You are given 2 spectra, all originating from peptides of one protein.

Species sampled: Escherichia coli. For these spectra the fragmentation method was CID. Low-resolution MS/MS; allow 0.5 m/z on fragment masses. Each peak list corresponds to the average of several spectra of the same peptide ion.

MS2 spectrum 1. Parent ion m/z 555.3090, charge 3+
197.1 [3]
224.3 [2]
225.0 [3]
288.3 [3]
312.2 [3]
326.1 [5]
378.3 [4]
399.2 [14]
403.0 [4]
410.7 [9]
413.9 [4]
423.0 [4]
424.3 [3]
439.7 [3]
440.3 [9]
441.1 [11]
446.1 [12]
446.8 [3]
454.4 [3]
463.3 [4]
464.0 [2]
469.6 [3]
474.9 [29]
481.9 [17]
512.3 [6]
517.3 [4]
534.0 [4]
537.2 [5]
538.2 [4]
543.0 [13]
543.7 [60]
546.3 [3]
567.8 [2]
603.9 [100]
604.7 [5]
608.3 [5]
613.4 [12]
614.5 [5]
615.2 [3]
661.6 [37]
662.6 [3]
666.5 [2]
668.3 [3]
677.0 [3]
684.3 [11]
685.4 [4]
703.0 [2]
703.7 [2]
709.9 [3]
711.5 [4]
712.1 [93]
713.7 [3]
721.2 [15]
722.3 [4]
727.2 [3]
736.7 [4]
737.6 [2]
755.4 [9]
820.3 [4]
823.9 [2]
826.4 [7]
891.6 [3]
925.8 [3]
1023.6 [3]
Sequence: QITDPAIVAAATLSHR (99%)
Peak identities: y2 (312.2) | y3 (399.2) | b8-H2O 2+ (410.7) | y8 2+ (413.9) | b4-H2O (440.3) | b4-NH3 (441.1) | b9-H2O 2+ (446.1) | y9 2+ (463.3) | y14 3+ (474.9) | b10-H2O 2+ (481.9) | y4 (512.3) | y12 2+ (603.9) | b6-H2O (608.3) | y5 (613.4) | y5 M+1 (614.5) | y13 2+ (661.6) | y6 (684.3) | y6 M+1 (685.4) | y14 2+ (712.1) | y7 (755.4) | y8 (826.4)

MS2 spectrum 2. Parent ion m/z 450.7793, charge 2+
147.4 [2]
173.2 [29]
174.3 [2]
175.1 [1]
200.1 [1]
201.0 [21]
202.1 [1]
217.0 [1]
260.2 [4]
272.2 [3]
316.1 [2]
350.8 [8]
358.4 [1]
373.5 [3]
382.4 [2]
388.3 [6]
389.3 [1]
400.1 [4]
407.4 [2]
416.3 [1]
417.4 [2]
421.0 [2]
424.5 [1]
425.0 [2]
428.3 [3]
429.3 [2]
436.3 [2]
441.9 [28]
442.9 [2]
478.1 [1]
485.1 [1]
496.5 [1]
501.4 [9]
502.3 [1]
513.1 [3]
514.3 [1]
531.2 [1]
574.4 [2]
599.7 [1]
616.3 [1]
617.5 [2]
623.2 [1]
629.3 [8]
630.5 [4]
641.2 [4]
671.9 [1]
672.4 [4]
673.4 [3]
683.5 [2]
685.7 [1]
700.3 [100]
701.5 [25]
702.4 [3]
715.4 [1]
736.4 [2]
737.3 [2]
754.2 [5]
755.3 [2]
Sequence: SIAQIQLK (99%)
Peak identities: a2 (173.2) | b2 (201.0) | y2 (260.2) | b3 (272.2) | y6 2+ (350.8) | y3 (388.3) | y3 M+1 (389.3) | b4 (400.1) | y7 2+ (407.4) | prec-H2O 2+ (441.9) | y4 (501.4) | y4 M+1 (502.3) | b5 (513.1) | y5 (629.3) | b6 (641.2) | y6 (700.3) | b7-NH3 (737.3) | b7 (754.2) | b7 M+1 (755.3)

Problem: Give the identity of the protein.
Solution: Chaperone protein ClpB (clpB, P63284).

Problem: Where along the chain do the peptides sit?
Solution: QITDPAIVAAATLSHR (364-379), SIAQIQLK (773-780).

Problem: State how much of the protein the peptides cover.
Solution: The peptides cover 24 of the 857 residues, i.e. 3%.